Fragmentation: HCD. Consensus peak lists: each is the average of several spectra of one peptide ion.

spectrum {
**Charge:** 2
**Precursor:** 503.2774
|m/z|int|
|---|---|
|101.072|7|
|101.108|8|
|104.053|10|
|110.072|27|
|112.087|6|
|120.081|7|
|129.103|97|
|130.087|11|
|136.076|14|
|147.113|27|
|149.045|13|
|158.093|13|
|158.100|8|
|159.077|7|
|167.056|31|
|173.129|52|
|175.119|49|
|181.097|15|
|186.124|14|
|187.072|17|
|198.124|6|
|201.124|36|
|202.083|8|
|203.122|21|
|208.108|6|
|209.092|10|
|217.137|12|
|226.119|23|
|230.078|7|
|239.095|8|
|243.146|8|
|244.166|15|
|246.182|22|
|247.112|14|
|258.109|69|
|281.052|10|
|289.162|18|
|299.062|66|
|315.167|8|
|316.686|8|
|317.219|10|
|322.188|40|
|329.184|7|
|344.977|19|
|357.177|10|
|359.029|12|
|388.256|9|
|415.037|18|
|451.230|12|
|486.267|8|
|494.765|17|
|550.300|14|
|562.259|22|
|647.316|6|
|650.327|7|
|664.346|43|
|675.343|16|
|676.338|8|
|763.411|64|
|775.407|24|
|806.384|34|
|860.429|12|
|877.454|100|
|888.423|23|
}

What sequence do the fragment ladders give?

The precursor appears at m/z 503.2774 with charge 2+; its neutral mass is 1004.540 Da.

The y series is read from the C-terminus and starts from water plus a proton (19.018):
y1 175.119: +156.101 = R
y2 322.188: +147.069 = F
y3 451.230: +129.042 = E
y4 550.300: +99.070 = V
y5 664.346: +114.046 = N
y6 763.411: +99.065 = V
y7 877.454: +114.043 = N
From the last y ion to the whole peptide (MH+): 128.09 = K

Assigned peptide KNVNVEFR, theoretical mass 1004.540 Da.

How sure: 99%
Marked peaks:
101.108,a1
112.087,imm R-NH3
120.081,imm F
158.093,y1-NH3
175.119,y1
226.119,b2-NH3
243.146,b2
322.188,y2
451.230,y3
494.765,precursor-NH3^2
550.300,y4
647.316,y5-NH3
664.346,y5
763.411,y6
860.429,y7-NH3
877.454,y7